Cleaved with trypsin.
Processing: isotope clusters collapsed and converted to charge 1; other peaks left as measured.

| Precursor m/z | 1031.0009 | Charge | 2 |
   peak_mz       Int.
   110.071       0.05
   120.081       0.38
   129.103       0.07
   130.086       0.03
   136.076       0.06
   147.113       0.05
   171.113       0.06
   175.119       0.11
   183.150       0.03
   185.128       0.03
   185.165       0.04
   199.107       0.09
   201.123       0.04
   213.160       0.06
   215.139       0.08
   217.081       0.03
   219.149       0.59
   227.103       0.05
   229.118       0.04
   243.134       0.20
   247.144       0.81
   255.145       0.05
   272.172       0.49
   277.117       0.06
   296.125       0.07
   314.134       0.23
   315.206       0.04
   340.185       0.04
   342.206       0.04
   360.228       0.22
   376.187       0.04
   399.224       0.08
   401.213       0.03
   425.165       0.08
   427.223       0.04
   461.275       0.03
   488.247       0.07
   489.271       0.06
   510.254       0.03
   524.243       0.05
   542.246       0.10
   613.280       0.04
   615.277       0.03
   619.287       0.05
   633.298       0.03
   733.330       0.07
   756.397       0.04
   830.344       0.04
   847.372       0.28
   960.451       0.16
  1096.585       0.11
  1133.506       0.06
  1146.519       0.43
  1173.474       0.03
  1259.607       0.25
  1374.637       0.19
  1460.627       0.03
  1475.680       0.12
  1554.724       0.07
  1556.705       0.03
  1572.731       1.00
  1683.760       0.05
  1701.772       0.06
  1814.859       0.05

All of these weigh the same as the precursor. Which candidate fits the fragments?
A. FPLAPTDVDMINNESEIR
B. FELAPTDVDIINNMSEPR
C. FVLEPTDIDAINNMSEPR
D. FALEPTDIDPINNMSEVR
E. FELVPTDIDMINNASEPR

Answer: C

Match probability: 0.99
Annotated peaks: [(1572.73, "y14"), (247.14, "b2"), (219.15, "a2"), (272.17, "y2"), (1146.52, "y10"), (120.08, "imm. F"), (847.37, "y7"), (1259.61, "y11"), (314.13, "internal PTD"), (360.23, "b3"), (243.13, "internal LE"), (1374.64, "y12"), (960.45, "y8"), (1475.68, "y13"), (175.12, "y1"), (542.25, "internal PTDID"), (199.11, "internal PT"), (215.14, "internal LE-CO"), (488.25, "y4"), (1554.72, "y14-H2O"), (733.33, "y6"), (296.13, "internal PTD-H2O"), (1701.77, "y15"), (171.11, "internal PT-CO"), (489.27, "b4"), (213.16, "internal VL"), (227.10, "internal EP"), (1814.86, "y16"), (619.29, "y5"), (255.15, "y2-NH3"), (1683.76, "y15-H2O"), (613.28, "internal PTDIDA"), (185.17, "internal VL-CO"), (201.12, "internal DI-CO"), (229.12, "internal DI"), (340.19, "internal LEP"), (830.34, "y7-NH3"), (217.08, "internal TD"), (461.28, "a4"), (401.21, "y3"), (185.13, "internal AI")]